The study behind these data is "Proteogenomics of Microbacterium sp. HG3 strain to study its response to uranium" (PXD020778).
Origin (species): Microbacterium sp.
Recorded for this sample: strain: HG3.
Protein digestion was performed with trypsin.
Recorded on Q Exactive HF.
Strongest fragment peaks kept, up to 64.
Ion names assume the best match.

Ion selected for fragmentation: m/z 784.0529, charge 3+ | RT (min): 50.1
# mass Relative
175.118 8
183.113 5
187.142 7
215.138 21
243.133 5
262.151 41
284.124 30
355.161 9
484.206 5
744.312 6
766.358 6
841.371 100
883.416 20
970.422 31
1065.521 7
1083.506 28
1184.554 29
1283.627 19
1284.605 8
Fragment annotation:
* 175.118 = y1
* 744.312 = y6
* 841.371 = y7
* 970.422 = y8
* 1083.506 = y9
* 1184.554 = y10
* 1283.627 = y11
* 215.138 = int. TL
* 243.133 = int. LE
* 284.124 = int. PGE
* 355.161 = int. APGE
* 484.206 = int. PGEAE
Top hit: LAPGEAEGATAVVTLEPC[Carbamidomethyl]NHTGR, fairly high, 90%
Modified residues: carbamidomethylation on C18; Monoisotopic mass: 2349.1383 Da; Precursor error: -0.6 ppm; Explained intensity: 75%; Bonds covered: 7 of 22; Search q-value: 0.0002; Measured neutral mass: 2349.137 Da